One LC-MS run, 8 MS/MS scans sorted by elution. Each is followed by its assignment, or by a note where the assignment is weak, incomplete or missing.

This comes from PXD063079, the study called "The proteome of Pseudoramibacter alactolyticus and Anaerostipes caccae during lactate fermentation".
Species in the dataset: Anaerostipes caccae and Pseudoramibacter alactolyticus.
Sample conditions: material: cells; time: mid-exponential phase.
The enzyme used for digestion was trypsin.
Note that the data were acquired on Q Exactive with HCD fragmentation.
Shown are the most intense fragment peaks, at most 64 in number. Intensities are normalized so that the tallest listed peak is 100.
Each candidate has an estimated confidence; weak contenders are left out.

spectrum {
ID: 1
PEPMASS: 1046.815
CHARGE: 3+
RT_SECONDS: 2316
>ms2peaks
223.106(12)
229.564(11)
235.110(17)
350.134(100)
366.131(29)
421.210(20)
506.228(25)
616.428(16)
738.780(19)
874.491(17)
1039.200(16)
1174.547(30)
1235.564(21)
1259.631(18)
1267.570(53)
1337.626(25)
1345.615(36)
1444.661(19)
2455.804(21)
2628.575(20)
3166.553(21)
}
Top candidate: YADVGVADSC[+57.0215]VQ[+0.9840]YIHEM[+15.9949]GHDEELSIKR - 60% / YADVGVADSC[+57.0215]VQ[+0.9840]YIHEMGH[+15.9949]DEELSIKR - 10% / YADVGVADSC[+57.0215]VQ[+0.9840]YIH[+15.9949]EMGHDEELSIKR - 10%
Peak annotations, taking the likeliest candidate: b2+ 235.11; b3+ 350.13; b5+ 506.23; y7+ 874.49; y19++ 1174.55; y21-CH4SO++ 1235.56; y21++ 1267.57; y23++ 1345.62

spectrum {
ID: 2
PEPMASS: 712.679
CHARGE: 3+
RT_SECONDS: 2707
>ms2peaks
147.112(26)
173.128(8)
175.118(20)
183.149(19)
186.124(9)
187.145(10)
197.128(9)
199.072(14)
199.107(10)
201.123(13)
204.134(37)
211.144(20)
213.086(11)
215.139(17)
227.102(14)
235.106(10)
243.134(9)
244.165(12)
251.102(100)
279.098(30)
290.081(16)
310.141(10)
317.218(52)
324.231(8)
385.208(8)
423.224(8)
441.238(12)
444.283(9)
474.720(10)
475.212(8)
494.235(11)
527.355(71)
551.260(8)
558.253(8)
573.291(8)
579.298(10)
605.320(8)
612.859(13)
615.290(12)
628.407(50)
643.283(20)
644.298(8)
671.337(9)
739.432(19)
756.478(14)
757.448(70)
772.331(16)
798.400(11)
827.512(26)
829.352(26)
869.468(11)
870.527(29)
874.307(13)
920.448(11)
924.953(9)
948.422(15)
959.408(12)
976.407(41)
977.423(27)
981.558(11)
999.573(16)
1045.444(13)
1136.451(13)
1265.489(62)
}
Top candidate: DYLNHEGFC[+57.0215]EIETPILGK at M+1 - 99%
Intensity explained: 68%
Bonds covered: 13 of 17
Peak annotations: y1+ 147.11; int(PI-CO) 183.15; y2-H2O+ 186.12; int(TP) 199.11; y2+ 204.13; int(PI) 211.14; int(EI-CO) 215.14; int(EI) 243.13; a2+ 251.10; b2+ 279.10; int(C[+57.0215]E) 290.08; y3+ 317.22; int(PIL) 324.23; int(LNHE) 494.24; y5+ 527.36; a5+ 615.29; y6+ 628.41; b5+ 643.28; y7-H2O+ 739.43; y7+ 757.45; b6+ 772.33; b7+ 829.35; y8+ 870.53; y16-NH3++ 920.45; a8+ 948.42; b8+ 976.41; y9-H2O+ 981.56; y9+ 999.57; b9+ 1136.45; b10+ 1265.49

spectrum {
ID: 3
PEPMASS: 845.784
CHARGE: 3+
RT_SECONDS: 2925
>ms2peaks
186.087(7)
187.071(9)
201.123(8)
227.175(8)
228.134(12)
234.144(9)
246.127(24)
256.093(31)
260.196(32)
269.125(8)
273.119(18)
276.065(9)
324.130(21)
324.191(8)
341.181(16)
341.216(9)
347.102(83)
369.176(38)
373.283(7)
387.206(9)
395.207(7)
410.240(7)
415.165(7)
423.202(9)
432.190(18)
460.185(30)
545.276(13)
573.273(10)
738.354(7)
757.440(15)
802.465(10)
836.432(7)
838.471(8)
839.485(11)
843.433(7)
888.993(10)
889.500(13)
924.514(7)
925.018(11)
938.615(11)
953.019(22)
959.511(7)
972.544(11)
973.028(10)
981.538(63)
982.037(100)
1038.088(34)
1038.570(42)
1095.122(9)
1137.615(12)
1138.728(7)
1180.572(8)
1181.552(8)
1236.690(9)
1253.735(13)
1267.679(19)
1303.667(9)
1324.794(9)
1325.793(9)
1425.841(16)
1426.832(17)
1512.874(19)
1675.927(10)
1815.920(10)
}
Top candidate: ADC[+57.0215]LLGGATYSTADTVRPALQLIK at M+1 - 99%
Intensity explained: 57%
Bonds covered: 15 of 23
Peak annotations: int(GGA) 186.09; b2+ 187.07; int(LGG) 228.13; y2+ 260.20; int(LLGG) 341.22; b3+ 347.10; y3+ 373.28; int(C[+57.0215]LL) 387.21; int(PALQ) 410.24; a4+ 432.19; b4+ 460.19; a5+ 545.28; b5+ 573.27; y15++ 838.47; y16++ 888.99; y16++ iso1 889.50; y17++ 924.51; y17++ iso1 925.02; y8+ 938.62; y18++ 953.02; y19-NH3++ 973.03; y19++ 981.54; y19++ iso1 982.04; y20++ 1038.09; y10+ 1138.73; y12+ 1324.79; y12+ iso1 1325.79; y13+ 1425.84; y14+ 1512.87; y15+ 1675.93

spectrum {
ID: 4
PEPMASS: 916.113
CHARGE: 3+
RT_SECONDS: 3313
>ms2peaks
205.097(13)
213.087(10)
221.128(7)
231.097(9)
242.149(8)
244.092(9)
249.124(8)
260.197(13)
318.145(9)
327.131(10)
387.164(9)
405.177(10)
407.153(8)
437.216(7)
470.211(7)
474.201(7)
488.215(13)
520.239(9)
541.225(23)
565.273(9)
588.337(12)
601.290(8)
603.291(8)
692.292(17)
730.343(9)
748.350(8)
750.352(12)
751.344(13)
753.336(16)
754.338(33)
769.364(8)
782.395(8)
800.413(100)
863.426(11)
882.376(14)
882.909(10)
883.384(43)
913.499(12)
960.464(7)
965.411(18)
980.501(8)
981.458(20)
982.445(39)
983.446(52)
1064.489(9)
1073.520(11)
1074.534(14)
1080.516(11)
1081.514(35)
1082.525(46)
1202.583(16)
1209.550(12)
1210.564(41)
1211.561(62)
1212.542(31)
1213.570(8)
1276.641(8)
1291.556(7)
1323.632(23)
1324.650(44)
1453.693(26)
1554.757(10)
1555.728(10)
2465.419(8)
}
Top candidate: TFNEYLLVPGYSSAEC[+57.0215]IPDNVDLK at M+2 - 90%
Intensity explained: 30%
Bonds covered: 8 of 23
Peak annotations: a2+ 221.13; b2+ 249.12; y2+ 260.20; int(PGY) 318.15; int(PDN) 327.13; int(PGYS) 405.18; int(NEY) 407.15; b4-H2O+ 474.20; int(NEYL) 520.24; int(PDNVD) 541.23; y5+ 588.34; b6-H2O+ 750.35; y7-H2O+ 782.40; y7+ 800.41; b7-H2O+ 863.43; y16++ 882.91; y8+ 913.50; b8+ 980.50; y9+ 1073.52; y10+ 1202.58; b13-H2O+ 1453.69

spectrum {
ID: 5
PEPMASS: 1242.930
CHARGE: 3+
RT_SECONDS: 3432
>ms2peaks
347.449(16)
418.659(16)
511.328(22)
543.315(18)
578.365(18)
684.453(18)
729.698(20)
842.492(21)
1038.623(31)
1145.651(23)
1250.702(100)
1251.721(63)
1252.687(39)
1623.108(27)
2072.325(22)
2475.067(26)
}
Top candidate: DTATGDTLC[+57.0215]DPDHPIILESM[+15.9949]EFPDPVISVAVEPK at M+2 - 40% / DTATGDTLC[+57.0215]DPDH[+15.9949]PIILESMEFPDPVISVAVEPK at M+2 - 5% / DTATGDTLC[+57.0215]DP[+15.9949]DHPIILESMEFPDPVISVAVEPK at M+2 - 5% / DTATGDTLC[+57.0215]DPDHP[+15.9949]IILESMEFPDPVISVAVEPK at M+2 - 5%
Peak annotations, taking the likeliest candidate: y5+ 543.32; y8+ 842.49; y10+ 1038.62; y12+ 1250.70; b22+ 2475.07

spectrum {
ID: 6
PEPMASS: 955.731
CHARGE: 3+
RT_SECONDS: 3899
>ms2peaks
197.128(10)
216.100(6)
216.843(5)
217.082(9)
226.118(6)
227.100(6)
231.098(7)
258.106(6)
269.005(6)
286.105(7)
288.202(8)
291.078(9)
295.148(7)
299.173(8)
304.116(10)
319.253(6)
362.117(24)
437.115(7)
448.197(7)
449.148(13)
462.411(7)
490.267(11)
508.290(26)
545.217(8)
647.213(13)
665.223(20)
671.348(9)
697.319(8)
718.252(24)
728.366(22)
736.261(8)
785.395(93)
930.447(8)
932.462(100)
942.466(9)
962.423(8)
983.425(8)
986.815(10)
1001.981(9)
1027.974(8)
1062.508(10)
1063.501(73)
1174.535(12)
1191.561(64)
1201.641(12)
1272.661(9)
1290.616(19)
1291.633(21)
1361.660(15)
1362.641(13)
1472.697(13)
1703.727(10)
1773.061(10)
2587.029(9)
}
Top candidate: C[+57.0215]FASDTAMEC[+57.0215]TTEAVQMFGGYGYIR - 90%
Intensity explained: 56%
Bonds covered: 10 of 24
Peak annotations: int(DT) 217.08; int(TE) 231.10; int(SDT-H2O) 286.11; y2+ 288.20; int(SDT) 304.12; y4+ 508.29; y5+ 671.35; y6+ 728.37; y7+ 785.40; y8+ 932.46; y9+ 1063.50; y10-NH3+ 1174.54; y10+ 1191.56; y11+ 1290.62; y12+ 1361.66; y13-H2O+ 1472.70

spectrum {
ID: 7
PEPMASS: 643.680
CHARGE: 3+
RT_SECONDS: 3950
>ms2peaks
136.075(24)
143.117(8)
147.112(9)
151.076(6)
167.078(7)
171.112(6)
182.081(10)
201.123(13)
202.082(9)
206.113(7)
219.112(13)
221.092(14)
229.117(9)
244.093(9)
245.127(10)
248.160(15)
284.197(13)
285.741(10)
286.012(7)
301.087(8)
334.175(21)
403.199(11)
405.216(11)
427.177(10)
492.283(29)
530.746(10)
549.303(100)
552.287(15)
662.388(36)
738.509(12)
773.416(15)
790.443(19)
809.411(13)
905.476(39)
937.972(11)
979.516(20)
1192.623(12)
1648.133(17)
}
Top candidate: YGLIAFASSLDQIGPFTK at M+1 - 99%
Intensity explained: 70%
Bonds covered: 10 of 17
Peak annotations: Imm-Y 136.08; int(GL-CO) 143.12; y1+ 147.11; int(GL) 171.11; int(SL) 201.12; int(AF) 219.11; b2+ 221.09; int(LD) 229.12; int(DQ) 244.09; int(PF) 245.13; y2+ 248.16; int(GLI) 284.20; b3+ 334.18; int(GPFT) 403.20; y4+ 492.28; y5+ 549.30; y6+ 662.39; y7-NH3+ 773.42; y7+ 790.44; y8+ 905.48; y11+ 1192.62

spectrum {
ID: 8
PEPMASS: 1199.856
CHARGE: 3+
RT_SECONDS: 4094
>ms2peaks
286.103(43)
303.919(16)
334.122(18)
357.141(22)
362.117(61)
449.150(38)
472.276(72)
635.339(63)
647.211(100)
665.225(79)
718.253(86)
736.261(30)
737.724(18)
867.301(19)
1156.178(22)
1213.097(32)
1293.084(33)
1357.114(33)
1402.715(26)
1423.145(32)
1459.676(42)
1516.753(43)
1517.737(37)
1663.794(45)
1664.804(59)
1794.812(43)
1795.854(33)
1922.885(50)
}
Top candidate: C[+57.0215]FASDTAMEC[+57.0215]TTEAVQMFGGYGYIRDYPVEK at M+1 - 60%
Peak annotations: y4+ 472.28; y5+ 635.34; y23++ 1357.11; y11+ 1402.72; y13+ 1516.75; y14+ 1663.79; y14+ iso1 1664.80; y16+ 1922.89